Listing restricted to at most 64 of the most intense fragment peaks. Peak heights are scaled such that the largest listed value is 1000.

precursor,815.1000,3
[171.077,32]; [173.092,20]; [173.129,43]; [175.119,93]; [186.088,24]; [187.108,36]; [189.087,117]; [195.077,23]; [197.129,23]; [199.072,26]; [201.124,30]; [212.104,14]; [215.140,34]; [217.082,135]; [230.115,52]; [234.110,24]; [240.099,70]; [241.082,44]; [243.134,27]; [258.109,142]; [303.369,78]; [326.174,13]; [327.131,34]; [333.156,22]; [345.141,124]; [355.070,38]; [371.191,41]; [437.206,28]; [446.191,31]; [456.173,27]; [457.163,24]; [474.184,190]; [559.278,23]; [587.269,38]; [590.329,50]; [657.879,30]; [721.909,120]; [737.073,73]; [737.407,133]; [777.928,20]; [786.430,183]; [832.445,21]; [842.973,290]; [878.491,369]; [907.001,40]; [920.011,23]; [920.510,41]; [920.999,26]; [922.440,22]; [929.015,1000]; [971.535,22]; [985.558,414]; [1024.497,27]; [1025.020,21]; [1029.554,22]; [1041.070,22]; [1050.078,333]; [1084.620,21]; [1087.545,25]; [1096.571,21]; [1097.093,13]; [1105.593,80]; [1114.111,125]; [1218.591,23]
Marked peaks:
* 175.119 = y1
* 657.879 = y11^2+
* 721.909 = y12^2+
* 786.430 = y13^2+
* 842.973 = y14^2+
* 878.491 = y15^2+
* 929.015 = y16^2+
* 985.558 = y17^2+
* 1050.078 = y18^2+
* 1114.111 = y19^2+
* 217.082 = b2
* 345.141 = b3
* 474.184 = b4
* 587.269 = b5
* 971.535 = y8-NH3
* 1084.620 = y9-NH3
* 920.011 = y16-H2O^2+
* 920.510 = y16-NH3^2+
* 1041.070 = y18-H2O^2+
* 1105.593 = y19-NH3^2+
* 199.072 = b2-H2O
* 327.131 = b3-H2O
* 456.173 = b4-H2O
* 189.087 = a2
* 446.191 = a4
* 559.278 = a5
* 173.092 = int TA
* 187.108 = int VS
* 197.129 = int IT-H2O
* 215.140 = int IT
* 230.115 = int EQ-CO
* 240.099 = int EQ-H2O
* 243.134 = int EI
* 258.109 = int EQ
* 371.191 = int QEI
Best hit: SEQEITALEQNVIRLE(+14.02)SQVSR
Estimated confidence: likely
Competing matches: SEQEITALEQNVIR(+14.02)LESQVSR - long shot
Precursor neutral mass: 2442.278 Da

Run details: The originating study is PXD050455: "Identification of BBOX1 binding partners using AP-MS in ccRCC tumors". The sample was taken from Homo sapiens. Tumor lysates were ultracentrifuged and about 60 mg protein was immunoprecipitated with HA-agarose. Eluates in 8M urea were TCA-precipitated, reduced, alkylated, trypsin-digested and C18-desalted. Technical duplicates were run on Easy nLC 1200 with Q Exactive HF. The sample: material: cell-derived xenograft tumor; extract: HA-agarose immunoprecipitate, tryptic digest. Digestion of the proteins employed trypsin. Data were collected with HCD fragmentation on Q Exactive HF.